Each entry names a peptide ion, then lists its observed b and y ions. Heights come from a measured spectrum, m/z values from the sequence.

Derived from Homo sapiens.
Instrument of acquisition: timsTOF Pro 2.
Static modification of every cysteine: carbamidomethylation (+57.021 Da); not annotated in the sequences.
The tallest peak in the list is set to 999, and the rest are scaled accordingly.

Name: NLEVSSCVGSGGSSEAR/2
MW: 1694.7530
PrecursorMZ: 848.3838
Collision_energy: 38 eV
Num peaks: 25
228.1343 119 b2
357.1768 509 b3
375.1987 232 y3
456.2453 371 b4
462.2307 163 y4
543.2773 460 b5
549.2627 134 y5
606.2842 302 y6
630.3093 292 b6
663.3057 425 y7
750.3376 183 y8
790.3400 109 b7
807.3591 440 y9
889.4084 69 b8
906.4276 999 y10
946.4299 49 b9
1033.4619 143 b10
1066.4583 188 y11
1090.4834 232 b11
1147.5048 311 b12
1153.4902 54 y12
1240.5222 440 y13
1339.5907 307 y14
1450.6115 139 b15
1468.6333 237 y15

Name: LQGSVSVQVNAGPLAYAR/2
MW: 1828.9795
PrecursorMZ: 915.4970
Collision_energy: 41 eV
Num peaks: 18
246.1561 282 y2
409.2194 640 y3
480.2565 999 y4
485.2718 397 b5
572.3038 346 b6
671.3723 371 b7
690.3933 897 y6
747.4148 717 y7
818.4519 577 y8
898.4993 269 b9
1031.5632 179 y10
1083.5793 538 b11
1159.6218 845 y11
1258.6903 128 y12
1345.7223 128 y13
1350.7375 359 b14
1444.7906 256 y14
1588.8442 500 y16

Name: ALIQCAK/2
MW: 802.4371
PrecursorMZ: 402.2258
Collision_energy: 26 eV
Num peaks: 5
378.1806 649 y3
506.2391 999 y4
619.3232 562 y5
657.3389 262 b6
732.4073 475 y6

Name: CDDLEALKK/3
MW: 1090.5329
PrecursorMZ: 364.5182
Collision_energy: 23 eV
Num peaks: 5
388.2918 949 y3
391.0918 999 b3
459.3289 333 y4
504.1759 166 b4
588.3715 250 y5

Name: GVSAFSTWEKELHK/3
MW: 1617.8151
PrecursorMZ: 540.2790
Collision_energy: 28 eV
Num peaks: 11
244.1292 999 b3
284.1717 306 y2
535.7851 529 y8++
652.8353 141 y10++
654.3933 694 y5
731.8699 752 y12++
783.4359 294 y6
969.5153 118 y7
1070.5629 846 y8
1157.5950 740 y9
1304.6633 540 y10